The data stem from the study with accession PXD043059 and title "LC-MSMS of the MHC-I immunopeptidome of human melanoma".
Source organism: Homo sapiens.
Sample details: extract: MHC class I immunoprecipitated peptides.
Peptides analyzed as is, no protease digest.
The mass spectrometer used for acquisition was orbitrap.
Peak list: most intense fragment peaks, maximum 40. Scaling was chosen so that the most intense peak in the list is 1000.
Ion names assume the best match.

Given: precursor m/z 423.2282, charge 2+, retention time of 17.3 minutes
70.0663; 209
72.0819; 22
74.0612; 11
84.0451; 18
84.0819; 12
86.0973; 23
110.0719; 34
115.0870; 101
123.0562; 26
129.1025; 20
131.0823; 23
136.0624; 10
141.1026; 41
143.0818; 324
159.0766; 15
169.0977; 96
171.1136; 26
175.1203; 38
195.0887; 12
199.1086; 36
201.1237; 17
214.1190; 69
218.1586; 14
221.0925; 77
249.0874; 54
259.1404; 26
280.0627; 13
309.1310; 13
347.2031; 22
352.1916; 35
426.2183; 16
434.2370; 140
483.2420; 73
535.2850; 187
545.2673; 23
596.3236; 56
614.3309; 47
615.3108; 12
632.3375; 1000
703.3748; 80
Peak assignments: 70.0663: imm(P) | 74.0612: imm(T) | 115.0870: a2 | 131.0823: int SA-CO | 141.1026: int AP-CO | 143.0818: b2 | 159.0766: int SA | 169.0977: int AP | 171.1136: int PT-CO | 175.1203: y1 | 199.1086: int PT | 214.1190: b3 | 259.1404: y2-NH3 | 347.2031: y3 | 352.1916: y7²⁺ | 434.2370: y4 | 535.2850: y5 | 614.3309: y6-H2O | 615.3108: y6-NH3 | 632.3375: y6 | 703.3748: y7
What it could be: {"AAAPTSATR": 0.99}
PTMs: none
Molecular formula: C34H60N12O13
Error: +1.9 ppm
Bonds covered: 6 of 8
Order not fixed by the main ion series: A7-T8